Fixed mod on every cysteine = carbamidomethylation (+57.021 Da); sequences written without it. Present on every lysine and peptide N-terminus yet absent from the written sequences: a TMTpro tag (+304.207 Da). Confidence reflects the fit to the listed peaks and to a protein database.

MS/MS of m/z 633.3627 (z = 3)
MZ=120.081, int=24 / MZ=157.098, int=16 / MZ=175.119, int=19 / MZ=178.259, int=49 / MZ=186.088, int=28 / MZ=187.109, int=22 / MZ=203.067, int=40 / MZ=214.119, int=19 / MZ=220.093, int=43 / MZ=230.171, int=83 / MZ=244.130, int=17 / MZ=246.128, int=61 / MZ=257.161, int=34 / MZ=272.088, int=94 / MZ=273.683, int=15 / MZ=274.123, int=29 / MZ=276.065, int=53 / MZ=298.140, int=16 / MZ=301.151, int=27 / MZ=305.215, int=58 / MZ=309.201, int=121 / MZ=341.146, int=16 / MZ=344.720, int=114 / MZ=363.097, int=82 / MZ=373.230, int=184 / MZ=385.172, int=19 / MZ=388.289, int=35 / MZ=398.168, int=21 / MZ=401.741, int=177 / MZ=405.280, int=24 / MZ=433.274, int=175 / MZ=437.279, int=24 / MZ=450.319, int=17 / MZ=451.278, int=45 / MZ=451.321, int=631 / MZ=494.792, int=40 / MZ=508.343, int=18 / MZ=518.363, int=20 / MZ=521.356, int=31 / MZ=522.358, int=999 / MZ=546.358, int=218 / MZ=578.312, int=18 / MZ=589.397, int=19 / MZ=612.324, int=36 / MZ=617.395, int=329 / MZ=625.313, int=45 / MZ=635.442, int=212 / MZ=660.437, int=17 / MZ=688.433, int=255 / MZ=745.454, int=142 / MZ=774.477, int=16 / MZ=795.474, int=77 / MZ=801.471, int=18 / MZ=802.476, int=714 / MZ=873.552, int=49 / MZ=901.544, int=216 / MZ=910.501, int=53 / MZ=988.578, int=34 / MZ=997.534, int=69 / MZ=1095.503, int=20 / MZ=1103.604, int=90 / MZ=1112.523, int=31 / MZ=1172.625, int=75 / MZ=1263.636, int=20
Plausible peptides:
1. QLAAGGVSDCLAK (very high, 99%)
Modified residues: only the fixed ones
Share of listed intensity explained: 76%
Bonds covered: 12 of 12
Source protein: Plasminogen (Plg, P20918)
Location: 40-52
Protein's organism: Mus musculus
Precursor neutral mass: 1897.066 Da
Residues whose order the peaks leave open: none
Annotated peaks: 451.321 = y1, 522.358 = y2, 635.442 = y3, 795.474 = y4, 910.501 = y5, 997.534 = y6, 433.274 = b1, 546.358 = b2, 617.395 = b3, 688.433 = b4, 745.454 = b5, 802.476 = b6, 901.544 = b7, 988.578 = b8, 1103.604 = b9, 1263.636 = b10, 405.280 = a1, 518.363 = a2, 589.397 = a3, 660.437 = a4, 774.477 = a6, 873.552 = a7, 157.098 = internal GV, 186.088 = internal AGG, 187.109 = internal VS, 203.067 = internal SD, 214.119 = internal GGV, 244.130 = internal GVS, 246.128 = internal CL-CO, 274.123 = internal CL, 276.065 = internal DC, 301.151 = internal GGVS, 363.097 = internal SDC, 305.215 = tag ion

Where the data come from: The biological material was derived from Mus musculus. Experimental condition: material: heart. Digestion enzyme: trypsin. Setup: Orbitrap Fusion Lumos, HCD.